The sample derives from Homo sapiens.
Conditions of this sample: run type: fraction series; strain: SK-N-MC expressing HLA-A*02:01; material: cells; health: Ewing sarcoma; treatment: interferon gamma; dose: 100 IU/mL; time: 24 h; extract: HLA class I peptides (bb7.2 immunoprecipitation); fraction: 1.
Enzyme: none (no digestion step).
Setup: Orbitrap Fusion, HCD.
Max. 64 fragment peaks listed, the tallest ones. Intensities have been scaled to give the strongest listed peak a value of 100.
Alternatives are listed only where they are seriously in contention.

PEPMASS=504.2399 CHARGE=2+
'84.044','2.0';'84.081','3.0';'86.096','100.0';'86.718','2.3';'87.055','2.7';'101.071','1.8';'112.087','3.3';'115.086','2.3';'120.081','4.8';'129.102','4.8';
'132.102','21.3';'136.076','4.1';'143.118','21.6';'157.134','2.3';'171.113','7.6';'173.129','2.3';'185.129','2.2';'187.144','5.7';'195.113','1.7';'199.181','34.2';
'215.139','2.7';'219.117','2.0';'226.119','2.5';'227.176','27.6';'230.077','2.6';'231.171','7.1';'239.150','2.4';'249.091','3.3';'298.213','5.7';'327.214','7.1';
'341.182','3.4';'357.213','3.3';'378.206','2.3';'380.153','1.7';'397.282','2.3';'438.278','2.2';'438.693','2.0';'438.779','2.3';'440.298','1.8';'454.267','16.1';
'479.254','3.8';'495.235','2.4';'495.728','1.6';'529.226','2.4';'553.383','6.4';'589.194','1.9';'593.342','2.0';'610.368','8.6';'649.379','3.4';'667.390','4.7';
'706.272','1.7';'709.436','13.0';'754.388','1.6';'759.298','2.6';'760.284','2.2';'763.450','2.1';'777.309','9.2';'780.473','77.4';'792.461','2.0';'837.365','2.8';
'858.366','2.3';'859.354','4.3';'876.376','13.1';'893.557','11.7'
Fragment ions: y1 +L = 132.102, y2 +V = 231.171, y3 +M(ox) = 378.206, y4 +T = 479.254, y7 +NDE = 837.365, b2 +GL = 171.113, b5 +NDE = 529.226, b7 +TM(ox) = 777.309, b8 +V = 876.376, b7-18 = 759.298, b7-17 = 760.284, b8-18 = 858.366, b8-17 = 859.354, a2 = 143.118, prec-18^2+ = 495.235, prec-17^2+ = 495.728, internal-ND = 230.077, internal-TM(ox) = 249.091, E-18 immonium = 84.044, L/I immonium = 86.096, N immonium = 87.055
Ranked matches:
  GLNDETM(ox)VL | very high
Modifications: oxidation on M7 | Formula: C41H70N10O17S | Matched intensity: 42% | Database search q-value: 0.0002 | Protein match: Exportin-7 (XPO7, Q9UIA9) | Measured neutral mass: 1006.465 Da
Another precursor seems to contribute: ILAVRPPQI, 2+, precursor 503.82. Ions: b2 = 227.176, b3 = 298.213, y3 = 357.213, b4 = 397.282, y4 = 454.267, b5 = 553.383, y5 = 610.368, y6 = 709.436, y7 = 780.473, y8 = 893.557